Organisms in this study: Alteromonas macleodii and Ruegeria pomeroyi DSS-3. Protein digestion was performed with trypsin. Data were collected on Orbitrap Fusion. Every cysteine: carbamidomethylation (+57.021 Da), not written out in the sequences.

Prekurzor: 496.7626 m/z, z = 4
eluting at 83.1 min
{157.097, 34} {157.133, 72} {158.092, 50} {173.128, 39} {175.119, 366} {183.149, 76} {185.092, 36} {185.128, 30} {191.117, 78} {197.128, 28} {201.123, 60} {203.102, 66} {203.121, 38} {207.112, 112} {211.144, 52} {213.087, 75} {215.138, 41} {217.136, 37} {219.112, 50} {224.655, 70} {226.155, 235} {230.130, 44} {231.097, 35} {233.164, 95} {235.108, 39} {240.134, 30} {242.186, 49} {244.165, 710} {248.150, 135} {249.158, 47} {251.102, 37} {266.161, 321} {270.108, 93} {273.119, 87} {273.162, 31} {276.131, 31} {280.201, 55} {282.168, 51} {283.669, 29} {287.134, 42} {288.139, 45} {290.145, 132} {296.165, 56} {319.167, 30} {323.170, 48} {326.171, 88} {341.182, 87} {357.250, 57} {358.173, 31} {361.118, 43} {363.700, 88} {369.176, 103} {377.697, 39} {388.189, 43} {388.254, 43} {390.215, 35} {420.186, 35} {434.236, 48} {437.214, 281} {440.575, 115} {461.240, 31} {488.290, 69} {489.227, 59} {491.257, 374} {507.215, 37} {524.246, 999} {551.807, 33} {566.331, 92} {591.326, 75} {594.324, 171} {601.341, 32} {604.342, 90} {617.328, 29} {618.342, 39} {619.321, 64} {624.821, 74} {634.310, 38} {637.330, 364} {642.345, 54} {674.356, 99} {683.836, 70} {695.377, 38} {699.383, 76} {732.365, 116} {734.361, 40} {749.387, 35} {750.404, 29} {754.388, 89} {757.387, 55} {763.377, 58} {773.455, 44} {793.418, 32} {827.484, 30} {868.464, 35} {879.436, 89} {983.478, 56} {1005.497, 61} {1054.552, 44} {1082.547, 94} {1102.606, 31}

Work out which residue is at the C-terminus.
R, that is, arginine.

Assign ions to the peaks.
{"y1": 175.12, "y2": 290.15, "y3": 437.21, "y3^2": 219.11, "y4": 524.25, "y5": 637.33, "y5^2": 319.17, "y7": 793.42, "y9": 1005.50, "b2": 266.16, "b5": 591.33, "b5^2": 296.17, "b6": 754.39, "b6^2": 377.70, "b11^2": 624.82, "b12^2": 674.36, "y1-NH3": 158.09, "y2-NH3": 273.12, "y3-NH3": 420.19, "y4-NH3": 507.22, "y5-H2O": 619.32, "b2-H2O": 248.15, "int. PDG": 270.11, "int. PID": 326.17, "int. KPD": 341.18, "int. PDGV": 369.18, "int. PKPDGV": 594.32}

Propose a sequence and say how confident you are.
HKPIDYPKPDGVLSFDR (prob. 0.99)
Looks chimeric with: AALKEEFGYKNDMMIPK, charge 4, m/z 497.00; its peaks: y2 244.17, y3 357.25, y4 488.29, b6 642.35, y6 734.36